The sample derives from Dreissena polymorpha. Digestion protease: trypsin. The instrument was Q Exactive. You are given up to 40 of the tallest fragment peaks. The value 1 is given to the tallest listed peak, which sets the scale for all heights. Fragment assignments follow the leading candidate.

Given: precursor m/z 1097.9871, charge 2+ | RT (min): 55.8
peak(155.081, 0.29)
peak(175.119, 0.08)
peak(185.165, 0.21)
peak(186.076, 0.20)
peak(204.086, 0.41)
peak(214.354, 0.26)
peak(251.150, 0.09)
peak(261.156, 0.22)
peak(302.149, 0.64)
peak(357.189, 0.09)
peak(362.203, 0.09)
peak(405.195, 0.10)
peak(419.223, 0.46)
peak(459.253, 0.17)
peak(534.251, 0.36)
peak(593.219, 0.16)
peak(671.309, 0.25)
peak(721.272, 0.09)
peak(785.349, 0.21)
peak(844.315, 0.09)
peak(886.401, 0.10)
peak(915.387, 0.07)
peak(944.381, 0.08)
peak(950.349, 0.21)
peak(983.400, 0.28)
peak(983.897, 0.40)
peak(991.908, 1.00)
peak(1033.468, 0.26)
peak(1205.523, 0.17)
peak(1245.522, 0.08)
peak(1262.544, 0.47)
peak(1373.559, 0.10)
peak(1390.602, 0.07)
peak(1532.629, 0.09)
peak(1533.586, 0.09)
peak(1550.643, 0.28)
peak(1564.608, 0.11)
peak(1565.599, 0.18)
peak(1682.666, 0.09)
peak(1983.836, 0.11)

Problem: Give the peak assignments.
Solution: y3 +GGK (261.156), y4 +T (362.203), y5 +G (419.223), y6 +N[Deamidated] (534.251), y7 +H (671.309), y8 +N (785.349), y9 +T (886.401), y10 +F (1033.468), y12 +GD (1205.523), y13 +G (1262.544), y14 +Q (1390.602), y15 +C[Carbamidomethyl] (1550.643), y19++ (991.908), y13-NH3 (1245.522), y14-NH3 (1373.559), y15-H2O (1532.629), y15-NH3 (1533.586), y19-NH3++ (983.400), a2 (185.165), PG internal (155.081), PGF internal (302.149), PGFMC[Carbamidomethyl] internal (593.219), y19-NH3++ iso1 (983.897)

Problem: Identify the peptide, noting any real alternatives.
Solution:
* VIPGFMC[Carbamidomethyl]QGGDFTNHN[Deamidated]GTGGK (prob. 99%)

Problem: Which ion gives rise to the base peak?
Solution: m/z 991.908 represents y19++, namely the last 19 residues (PGFMCQGGDFTNHNGTGGK), charge 2+.

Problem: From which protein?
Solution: Peptidyl-prolyl cis-trans isomerase (DPMN_035039, A0A9D4M9T1), residues 56 to 76 (shared; other genes: 1).